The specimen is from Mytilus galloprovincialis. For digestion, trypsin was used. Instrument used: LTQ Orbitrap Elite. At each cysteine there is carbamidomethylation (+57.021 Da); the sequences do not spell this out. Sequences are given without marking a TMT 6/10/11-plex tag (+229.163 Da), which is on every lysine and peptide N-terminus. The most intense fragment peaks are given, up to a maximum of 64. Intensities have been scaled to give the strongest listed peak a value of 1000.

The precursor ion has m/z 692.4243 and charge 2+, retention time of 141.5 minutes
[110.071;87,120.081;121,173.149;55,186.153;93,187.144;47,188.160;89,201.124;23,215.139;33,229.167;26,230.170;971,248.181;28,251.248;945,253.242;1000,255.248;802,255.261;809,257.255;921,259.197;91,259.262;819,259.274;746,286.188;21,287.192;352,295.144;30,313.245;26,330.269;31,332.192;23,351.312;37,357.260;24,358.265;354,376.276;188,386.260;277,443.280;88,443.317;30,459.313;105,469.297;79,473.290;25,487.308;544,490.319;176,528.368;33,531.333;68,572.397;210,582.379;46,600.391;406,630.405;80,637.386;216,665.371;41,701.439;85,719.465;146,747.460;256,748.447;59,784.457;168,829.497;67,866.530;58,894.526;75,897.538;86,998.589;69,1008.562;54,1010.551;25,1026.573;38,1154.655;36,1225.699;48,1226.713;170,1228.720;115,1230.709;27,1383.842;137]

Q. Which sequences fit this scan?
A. GVTLFFNK
P(correct): 99%
Alternatives: none found

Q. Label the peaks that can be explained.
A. 120.081: imm(F), 230.170: intact tag, 259.197: a1, 287.192: b1, 358.265: a2, 376.276: y1, 386.260: b2, 459.313: a3, 469.297: b3-H2O, 473.290: y2-NH3, 487.308: b3, 490.319: y2, 572.397: a4, 582.379: b4-H2O, 600.391: b4, 637.386: y3, 719.465: a5, 747.460: b5, 784.457: y4, 866.530: a6, 894.526: b6, 897.538: y5, 998.589: y6, 1383.842: prec
Looks chimeric with: STLVAQIFVHGDSLK (3+), giving 531.333: b3, 630.405: b4, 701.439: b5, 829.497: b6